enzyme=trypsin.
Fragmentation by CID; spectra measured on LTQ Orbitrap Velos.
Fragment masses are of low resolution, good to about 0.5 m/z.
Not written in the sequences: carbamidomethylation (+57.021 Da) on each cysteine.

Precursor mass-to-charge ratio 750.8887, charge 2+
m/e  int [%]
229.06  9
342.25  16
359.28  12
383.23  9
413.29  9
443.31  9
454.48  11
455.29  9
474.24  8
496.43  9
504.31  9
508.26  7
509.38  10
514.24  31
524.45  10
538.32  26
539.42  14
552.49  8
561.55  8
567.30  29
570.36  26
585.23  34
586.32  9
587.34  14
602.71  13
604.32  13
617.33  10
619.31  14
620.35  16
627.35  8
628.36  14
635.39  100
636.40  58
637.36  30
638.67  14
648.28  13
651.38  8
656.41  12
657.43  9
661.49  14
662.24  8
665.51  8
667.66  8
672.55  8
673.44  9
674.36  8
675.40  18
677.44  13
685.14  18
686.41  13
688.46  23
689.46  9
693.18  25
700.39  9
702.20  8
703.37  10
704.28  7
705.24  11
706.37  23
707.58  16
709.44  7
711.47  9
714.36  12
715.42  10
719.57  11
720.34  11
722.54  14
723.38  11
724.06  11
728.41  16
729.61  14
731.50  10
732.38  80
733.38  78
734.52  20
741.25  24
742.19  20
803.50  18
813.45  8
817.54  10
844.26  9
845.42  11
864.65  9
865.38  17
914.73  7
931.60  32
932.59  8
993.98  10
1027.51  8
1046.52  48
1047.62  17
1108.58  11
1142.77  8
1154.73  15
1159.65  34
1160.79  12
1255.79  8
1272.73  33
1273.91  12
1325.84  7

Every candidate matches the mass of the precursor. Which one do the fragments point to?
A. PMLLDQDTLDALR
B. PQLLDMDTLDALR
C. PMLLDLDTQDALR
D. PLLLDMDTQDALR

A - PMLLDQDTLDALR.

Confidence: 99%
Marked peaks: 229.06 (b2) | 342.25 (b3) | 359.28 (y3) | 455.29 (b4) | 474.24 (y4) | 570.36 (b5) | 587.34 (y5) | 688.46 (y6) | 689.46 (y6 isotope) | 803.50 (y7) | 813.45 (b7) | 931.60 (y8) | 932.59 (y8 isotope) | 1027.51 (b9) | 1046.52 (y9) | 1047.62 (y9 isotope) | 1159.65 (y10) | 1160.79 (y10 isotope) | 1255.79 (y11-17) | 1272.73 (y11) | 1273.91 (y11 isotope)